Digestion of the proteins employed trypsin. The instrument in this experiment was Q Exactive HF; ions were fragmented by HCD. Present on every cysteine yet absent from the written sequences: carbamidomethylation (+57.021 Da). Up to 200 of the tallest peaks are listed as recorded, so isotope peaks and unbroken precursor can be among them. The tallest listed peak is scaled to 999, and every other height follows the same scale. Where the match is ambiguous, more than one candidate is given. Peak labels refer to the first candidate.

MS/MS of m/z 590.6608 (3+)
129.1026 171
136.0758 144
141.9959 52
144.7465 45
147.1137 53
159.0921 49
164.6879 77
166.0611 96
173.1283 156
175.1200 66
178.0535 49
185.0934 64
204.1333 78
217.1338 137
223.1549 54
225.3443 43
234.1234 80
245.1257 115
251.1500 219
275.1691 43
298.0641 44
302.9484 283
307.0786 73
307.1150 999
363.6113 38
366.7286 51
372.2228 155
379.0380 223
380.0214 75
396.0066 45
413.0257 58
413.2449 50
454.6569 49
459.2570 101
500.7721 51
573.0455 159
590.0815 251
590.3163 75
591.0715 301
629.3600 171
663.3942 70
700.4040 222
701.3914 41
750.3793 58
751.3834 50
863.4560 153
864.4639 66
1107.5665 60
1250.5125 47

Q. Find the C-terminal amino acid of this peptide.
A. The residue is lysine (K).

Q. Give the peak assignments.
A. y1 +K 147.1137 | y2 +G 204.1333 | y3 +A 275.1691 | y4 +P 372.2228 | y5 +S 459.2570 | y7 +GL 629.3600 | y8 +A 700.4040 | y9 +Y 863.4560 | y11 +PF 1107.5665 | b2 +LH 251.1500 | b7 663.3942 | y1-18 129.1026 | a2 223.1549 | imm. Y 136.0758 | y9 M+1 864.4639

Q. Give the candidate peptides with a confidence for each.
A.
#1 LHGGKGLPFYAGLSPAGK	0.99